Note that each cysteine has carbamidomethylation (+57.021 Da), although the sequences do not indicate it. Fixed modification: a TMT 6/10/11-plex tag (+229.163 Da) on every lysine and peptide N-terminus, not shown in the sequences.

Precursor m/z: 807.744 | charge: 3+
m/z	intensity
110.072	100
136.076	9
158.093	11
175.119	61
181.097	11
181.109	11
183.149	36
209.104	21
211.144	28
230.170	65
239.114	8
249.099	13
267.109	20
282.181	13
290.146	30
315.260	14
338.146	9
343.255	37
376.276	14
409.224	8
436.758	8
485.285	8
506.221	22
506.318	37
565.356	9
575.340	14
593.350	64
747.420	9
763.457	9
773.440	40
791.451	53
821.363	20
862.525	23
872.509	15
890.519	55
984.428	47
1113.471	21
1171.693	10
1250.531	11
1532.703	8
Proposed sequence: LYSPTVPLAHEYSVESEDR, high
Monoisotopic mass: 2420.2063 Da
Share of listed intensity explained: 93%
Bonds covered: 12 of 18
Protein match: Ribosomal oxygenase 2 (Riox2, Q8CD15)
Neutral mass: 2420.210 Da
Explained peaks:
H immonium 110.072
whole tag 230.170
b3 593.350
y1 175.119
b6 890.519
b5 791.451
y8 984.428
b5-H2O 773.440
b1 343.255
b2 506.318
int PL-CO 183.149
y2 290.146
int PL 211.144
a6 862.525
y4 506.221
y9 1113.471
int AH 209.104
y7 821.363
int HE 267.109
b6-H2O 872.509
b3-H2O 575.340
a1 315.260
int PLA 282.181
int HE-H2O 249.099
y1-NH3 158.093
y10 1250.531
int AH-CO 181.109
b9 1171.693
int AHE 338.146
a5 763.457
Y immonium 136.076
a3 565.356
int HE-CO 239.114

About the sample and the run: The sample material stems from Mus musculus. Recorded for this sample: strain: C57BL/6 background; material: tibialis anterior muscle; health: mixed: healthy and Duchenne muscular dystrophy models; time: 16 weeks of age; multiplexed genotypes: wild type, mdx, mdx52 (3 mice each); fraction: IEF fraction 47. Protein cleavage by trypsin. How were the spectra acquired? On Q Exactive, using HCD.